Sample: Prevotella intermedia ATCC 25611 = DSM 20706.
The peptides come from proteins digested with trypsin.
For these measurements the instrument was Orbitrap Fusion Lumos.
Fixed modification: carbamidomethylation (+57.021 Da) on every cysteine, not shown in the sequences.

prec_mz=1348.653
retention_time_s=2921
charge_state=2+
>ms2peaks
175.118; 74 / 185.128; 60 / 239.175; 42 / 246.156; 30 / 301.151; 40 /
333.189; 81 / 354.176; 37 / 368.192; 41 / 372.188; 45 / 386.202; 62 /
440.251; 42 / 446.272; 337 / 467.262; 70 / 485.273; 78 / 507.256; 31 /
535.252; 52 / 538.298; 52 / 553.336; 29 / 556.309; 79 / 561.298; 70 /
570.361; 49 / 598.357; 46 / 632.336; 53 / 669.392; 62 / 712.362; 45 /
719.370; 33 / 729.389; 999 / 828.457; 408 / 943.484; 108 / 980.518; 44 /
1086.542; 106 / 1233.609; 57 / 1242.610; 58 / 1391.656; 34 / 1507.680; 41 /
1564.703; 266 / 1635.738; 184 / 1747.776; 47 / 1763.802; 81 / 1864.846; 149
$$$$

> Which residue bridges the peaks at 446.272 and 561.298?
The peaks are 115.026 apart, matching aspartate (D) with residue mass 115.027.

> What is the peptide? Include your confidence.
LALSGGVAYTQAGCNFE[Methyl]DVPADLSAR [90%]

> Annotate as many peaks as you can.
mz,ion
175.118,y1
246.156,y2
333.189,y3
446.272,y4
561.298,y5
632.336,y6
729.389,y7
828.457,y8
943.484,y9
1086.542,y10
1233.609,y11
1507.680,y13
1564.703,y14
1635.738,y15
1763.802,y16
1864.846,y17
185.128,b2
598.357,b7
669.392,b8
712.362,y7-NH3
570.361,a7
301.151,internal-TQA

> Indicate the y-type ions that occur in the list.
y1, y2, y3, y4, y5, y6, y7, y8, y9, y10, y11, y13, y14, y15, y16 and y17.

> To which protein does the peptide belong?
PorT family protein (CTI18_05610, A0A2G8IBC9), residues 74 to 99; it is shared, with other genes numbering 4.

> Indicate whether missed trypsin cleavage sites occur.
There are none.

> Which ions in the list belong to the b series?
b2, b7 and b8.